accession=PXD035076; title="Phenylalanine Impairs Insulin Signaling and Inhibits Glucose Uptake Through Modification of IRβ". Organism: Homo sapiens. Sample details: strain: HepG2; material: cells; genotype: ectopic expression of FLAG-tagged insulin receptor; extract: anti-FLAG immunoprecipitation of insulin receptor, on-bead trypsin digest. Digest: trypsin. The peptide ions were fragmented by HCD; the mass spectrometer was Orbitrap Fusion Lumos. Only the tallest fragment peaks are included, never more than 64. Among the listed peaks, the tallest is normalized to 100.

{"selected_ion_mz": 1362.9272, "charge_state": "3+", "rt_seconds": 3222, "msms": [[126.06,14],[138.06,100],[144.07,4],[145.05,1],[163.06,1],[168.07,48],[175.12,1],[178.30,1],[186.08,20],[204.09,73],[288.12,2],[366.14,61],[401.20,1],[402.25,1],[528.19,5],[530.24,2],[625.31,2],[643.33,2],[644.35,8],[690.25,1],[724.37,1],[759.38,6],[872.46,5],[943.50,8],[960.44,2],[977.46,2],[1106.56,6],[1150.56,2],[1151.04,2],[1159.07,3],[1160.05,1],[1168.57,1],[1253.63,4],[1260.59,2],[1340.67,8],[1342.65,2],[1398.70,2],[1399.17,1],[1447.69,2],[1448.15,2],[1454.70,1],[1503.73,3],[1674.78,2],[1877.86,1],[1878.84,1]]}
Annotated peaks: y1 at 175.12; y3 at 402.25; y5 at 644.35; y6 at 759.38; y7 at 872.46; y8 at 943.50; y9 at 1106.56; y10 at 1253.63; y11 at 1340.67; y12 at 1503.73; y14 at 1674.78; b3 at 288.12; b4 at 401.20; b6 at 643.33; b9 at 977.46; b9-17 at 960.44; oxonium HexNAc fragment at 138.06; oxonium HexNAc fragment at 144.07; oxonium HexNAc-2H2O at 168.07; oxonium HexNAc-H2O at 186.08; oxonium HexNAc at 204.09; oxonium HexHexNAc at 366.14; oxonium Hex2HexNAc at 528.19; Y0(2+) at 1159.07; Y1(2+) at 1260.59
Call: GETLEIGNYSFYALDNQNLR carrying about 1769 Da of N-glycan of unsettled composition, taking the precursor as the M+1 isotope peak - very likely